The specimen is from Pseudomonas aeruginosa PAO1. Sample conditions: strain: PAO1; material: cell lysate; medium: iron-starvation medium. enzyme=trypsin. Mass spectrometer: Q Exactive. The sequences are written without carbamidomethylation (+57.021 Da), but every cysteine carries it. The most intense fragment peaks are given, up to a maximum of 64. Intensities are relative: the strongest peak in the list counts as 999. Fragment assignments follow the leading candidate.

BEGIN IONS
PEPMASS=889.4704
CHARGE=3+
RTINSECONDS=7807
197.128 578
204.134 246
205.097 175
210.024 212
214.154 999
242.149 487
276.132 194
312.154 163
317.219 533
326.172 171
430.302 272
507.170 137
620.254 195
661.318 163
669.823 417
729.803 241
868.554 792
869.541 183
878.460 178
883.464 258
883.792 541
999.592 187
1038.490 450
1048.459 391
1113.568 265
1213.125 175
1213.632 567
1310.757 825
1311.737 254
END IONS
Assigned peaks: y2 +GK at 204.134, y3 +L at 317.219, y4 +L at 430.302, y8 at 868.554, y9 +M at 999.592, y12 +PVD at 1310.757, y22 2+ at 1213.125, b2 +QL at 242.149, b3-NH3 at 326.172, b12-H2O 2+ at 669.823, a2 at 214.154, precursor-H2O 3+ at 883.464, precursor-NH3 3+ at 883.792, internal-PV at 197.128, internal-PVD at 312.154
Assignment: QLTVADSHFDNKPVDMPLEVLLGK
Chance of being right: 0.90
Chemical formula: C119H192N30O37S
Calculated mass: 2665.3785 Da
Precursor error: +4.1 ppm
Intensity explained: 65%
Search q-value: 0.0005
Protein: Phosphoribosylformylglycinamidine synthase (purL, Q9HXN2)
Species: Pseudomonas aeruginosa
Precursor neutral mass: 2665.389 Da